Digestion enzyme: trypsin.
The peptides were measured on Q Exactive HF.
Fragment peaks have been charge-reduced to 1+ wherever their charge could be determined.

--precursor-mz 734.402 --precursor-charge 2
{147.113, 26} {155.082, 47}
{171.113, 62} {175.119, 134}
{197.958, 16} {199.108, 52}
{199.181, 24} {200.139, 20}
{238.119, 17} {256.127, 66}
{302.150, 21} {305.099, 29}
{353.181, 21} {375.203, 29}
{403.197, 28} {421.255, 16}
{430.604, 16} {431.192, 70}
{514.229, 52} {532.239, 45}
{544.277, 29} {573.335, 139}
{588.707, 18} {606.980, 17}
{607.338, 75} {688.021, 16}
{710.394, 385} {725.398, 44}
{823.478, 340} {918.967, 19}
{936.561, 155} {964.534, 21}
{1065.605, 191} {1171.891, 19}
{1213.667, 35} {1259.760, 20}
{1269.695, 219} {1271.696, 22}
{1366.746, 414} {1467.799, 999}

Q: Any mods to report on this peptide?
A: None to report.

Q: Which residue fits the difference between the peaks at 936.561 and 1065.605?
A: Between the peaks lies a gap of 129.044, matching glutamate (E), for which the residue mass is 129.043.

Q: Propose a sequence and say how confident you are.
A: TPGFEIIHGLLDR
Reliability: 99%
Other candidates: none

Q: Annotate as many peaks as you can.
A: 155.082 = int. PG | 171.113 = a_2+ | 175.119 = y_1+ | 199.108 = b_2+ | 238.119 = b_3-H2O+ | 256.127 = b_3+ | 302.150 = int. PGF | 375.203 = a_4+ | 403.197 = b_4+ | 421.255 = int. IIHG | 431.192 = int. PGFE | 514.229 = b_5-H2O+ | 532.239 = b_5+ | 544.277 = int. PGFEI | 573.335 = y_5+ | 710.394 = y_6+ | 725.398 = precursor-H2O++ | 823.478 = y_7+ | 936.561 = y_8+ | 1065.605 = y_9+ | 1269.695 = y_11+ | 1366.746 = y_12+ | 1467.799 = precursor+